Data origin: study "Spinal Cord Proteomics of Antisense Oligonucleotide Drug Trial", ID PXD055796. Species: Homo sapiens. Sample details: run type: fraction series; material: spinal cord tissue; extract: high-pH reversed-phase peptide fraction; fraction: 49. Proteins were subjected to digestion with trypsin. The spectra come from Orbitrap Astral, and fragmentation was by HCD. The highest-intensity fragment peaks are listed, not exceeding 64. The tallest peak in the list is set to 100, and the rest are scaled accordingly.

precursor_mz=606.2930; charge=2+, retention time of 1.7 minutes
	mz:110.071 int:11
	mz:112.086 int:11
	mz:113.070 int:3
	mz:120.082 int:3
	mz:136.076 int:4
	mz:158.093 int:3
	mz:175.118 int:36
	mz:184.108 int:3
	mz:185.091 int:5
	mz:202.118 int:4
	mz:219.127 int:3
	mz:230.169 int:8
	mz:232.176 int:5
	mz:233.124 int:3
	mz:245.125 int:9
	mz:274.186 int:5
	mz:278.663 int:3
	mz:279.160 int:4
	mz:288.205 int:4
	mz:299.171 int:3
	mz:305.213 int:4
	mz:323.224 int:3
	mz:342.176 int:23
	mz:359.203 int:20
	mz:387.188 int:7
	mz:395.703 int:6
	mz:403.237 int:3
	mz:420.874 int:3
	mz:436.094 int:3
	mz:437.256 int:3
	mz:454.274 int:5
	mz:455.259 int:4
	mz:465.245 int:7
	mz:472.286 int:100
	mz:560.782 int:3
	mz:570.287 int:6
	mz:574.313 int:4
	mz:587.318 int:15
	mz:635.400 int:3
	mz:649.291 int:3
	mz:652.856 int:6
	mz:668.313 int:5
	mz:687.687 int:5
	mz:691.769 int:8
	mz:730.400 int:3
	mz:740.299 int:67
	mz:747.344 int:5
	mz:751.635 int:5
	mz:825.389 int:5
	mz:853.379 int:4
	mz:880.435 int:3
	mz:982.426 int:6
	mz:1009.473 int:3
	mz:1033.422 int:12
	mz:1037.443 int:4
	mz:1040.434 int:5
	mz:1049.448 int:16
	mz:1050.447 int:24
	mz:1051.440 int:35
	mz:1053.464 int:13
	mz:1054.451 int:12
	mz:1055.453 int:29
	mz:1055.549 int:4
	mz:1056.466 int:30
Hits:
1) [TMTpro]-C[Carbamidomethyl]C[Carbamidomethyl]DIPSR | 98%
Calculated mass: 1210.5759 Da; Explained intensity: 49%; Backbone bonds with an ion: 5 of 6; Source protein: Collagen alpha-1(XII) chain (COL12A1, Q99715); Taxon: Homo sapiens
Peak labels: y4 = 472.286; b3 = 740.299; y1 = 175.118; y3-NH3 = 342.176; y3 = 359.203; y5 = 587.318; R-NH3 immonium = 112.086; y2-NH3 = 245.125; b1 = 465.245; y5-NH3 = 570.287; y6 = 747.344; a4 = 825.389; int PS = 185.091; y4-H2O = 454.274; b4 = 853.379; y4-NH3 = 455.259; cleaved tag = 305.213; y1-NH3 = 158.093